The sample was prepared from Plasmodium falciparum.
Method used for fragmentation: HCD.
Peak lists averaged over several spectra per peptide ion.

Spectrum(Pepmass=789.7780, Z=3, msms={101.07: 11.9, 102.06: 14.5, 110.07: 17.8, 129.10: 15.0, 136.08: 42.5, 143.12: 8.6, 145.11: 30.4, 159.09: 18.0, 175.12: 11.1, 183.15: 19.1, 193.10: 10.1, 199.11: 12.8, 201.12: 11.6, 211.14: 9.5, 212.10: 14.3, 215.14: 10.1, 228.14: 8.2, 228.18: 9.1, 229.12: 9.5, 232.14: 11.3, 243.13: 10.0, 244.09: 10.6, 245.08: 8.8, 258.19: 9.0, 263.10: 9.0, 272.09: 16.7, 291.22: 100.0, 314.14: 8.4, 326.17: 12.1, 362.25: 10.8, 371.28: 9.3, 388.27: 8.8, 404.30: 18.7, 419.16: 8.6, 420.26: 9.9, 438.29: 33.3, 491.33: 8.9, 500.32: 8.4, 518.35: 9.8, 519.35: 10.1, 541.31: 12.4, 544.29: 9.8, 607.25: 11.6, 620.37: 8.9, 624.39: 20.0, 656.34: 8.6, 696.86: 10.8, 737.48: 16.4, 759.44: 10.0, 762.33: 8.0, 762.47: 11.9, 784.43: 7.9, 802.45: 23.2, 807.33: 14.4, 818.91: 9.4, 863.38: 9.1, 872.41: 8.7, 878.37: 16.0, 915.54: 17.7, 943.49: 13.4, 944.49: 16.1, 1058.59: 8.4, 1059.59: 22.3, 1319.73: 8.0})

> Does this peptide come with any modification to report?
Affirmative: an iTRAQ 4-plex tag on the N-terminus, carbamidomethylation on C8 and an iTRAQ 4-plex tag on K18.

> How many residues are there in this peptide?
It has 18 residues.

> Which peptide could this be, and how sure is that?
1. [+144.1021]-IIESSQIC[+57.0215]LQNSLLSVFK[+144.1021], probability 0.99

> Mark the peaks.
y(1)	291.22
y(2)	438.29
intact tag	145.11
b(6)	802.45
y(4)	624.39
b(7)	915.54
y(5)	737.48
Imm-E	102.06
Imm-Q	101.07
y(3)-H2O	519.35
b(2)	371.28
b(1)	258.19
b(3)	500.32
b(6)-H2O	784.43

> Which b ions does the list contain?
b1, b2, b3, b6 and b7.